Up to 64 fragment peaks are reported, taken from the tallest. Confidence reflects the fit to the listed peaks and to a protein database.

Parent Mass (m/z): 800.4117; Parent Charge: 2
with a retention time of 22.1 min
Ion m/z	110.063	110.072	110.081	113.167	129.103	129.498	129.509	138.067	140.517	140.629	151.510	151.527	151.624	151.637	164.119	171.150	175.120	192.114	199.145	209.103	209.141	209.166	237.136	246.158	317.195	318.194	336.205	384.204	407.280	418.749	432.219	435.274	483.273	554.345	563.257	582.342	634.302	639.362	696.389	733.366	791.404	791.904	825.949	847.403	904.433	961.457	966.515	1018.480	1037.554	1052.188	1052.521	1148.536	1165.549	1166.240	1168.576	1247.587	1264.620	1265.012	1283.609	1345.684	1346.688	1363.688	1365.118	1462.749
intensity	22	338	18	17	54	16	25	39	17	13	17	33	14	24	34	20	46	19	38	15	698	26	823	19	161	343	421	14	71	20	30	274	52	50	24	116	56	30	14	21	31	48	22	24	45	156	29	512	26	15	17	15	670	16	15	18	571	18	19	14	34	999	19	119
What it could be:
- HVVVFGGGNVAMDAAR (prob. 99%)
PTMs: none
Chemical formula: C69H110N22O20S
Bonds covered: 15 of 15
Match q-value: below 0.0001
Observed mass: 1598.809 Da
Order taken from the database: none
Ion assignments: {"110.072": "Imm-H", "171.150": "internal-VV-CO", "175.120": "y(1)+", "199.145": "internal-VV", "209.141": "a(2)+", "237.136": "b(2)+", "246.158": "y(2)+", "317.195": "y(3)+", "318.194": "b(3)-H2O+", "336.205": "b(3)+", "407.280": "a(4)+", "432.219": "y(4)+", "435.274": "b(4)+", "554.345": "a(5)+", "563.257": "y(5)+", "582.342": "b(5)+", "634.302": "y(6)+", "639.362": "b(6)+", "696.389": "b(7)+", "733.366": "y(7)+", "791.404": "precursor-H2O++", "791.904": "precursor-NH3++", "847.403": "y(8)+", "904.433": "y(9)+", "961.457": "y(10)+", "966.515": "b(10)+", "1018.480": "y(11)+", "1037.554": "b(11)+", "1148.536": "y(12)-NH3+", "1165.549": "y(12)+", "1247.587": "y(13)-NH3+", "1264.620": "y(13)+", "1283.609": "b(13)+", "1345.684": "y(14)-H2O+", "1363.688": "y(14)+", "1462.749": "y(15)+"}

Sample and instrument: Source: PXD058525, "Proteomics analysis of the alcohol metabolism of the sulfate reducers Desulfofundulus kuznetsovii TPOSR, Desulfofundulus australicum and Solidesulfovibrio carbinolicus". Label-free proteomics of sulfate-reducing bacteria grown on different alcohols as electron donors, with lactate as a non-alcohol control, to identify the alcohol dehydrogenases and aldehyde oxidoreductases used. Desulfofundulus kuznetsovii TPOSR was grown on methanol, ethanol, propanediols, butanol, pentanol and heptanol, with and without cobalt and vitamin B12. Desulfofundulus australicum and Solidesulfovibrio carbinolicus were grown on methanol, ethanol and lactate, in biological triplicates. The sample: material: cells; genotype: wild type; treatment: electron donor: ethanol; dose: 20 mM; medium: sulfate basal medium with cobalt and vitamin B12; time: mid-exponential phase. The peptides come from proteins digested with trypsin. The spectra come from Orbitrap Exploris 480, and fragmentation was by HCD.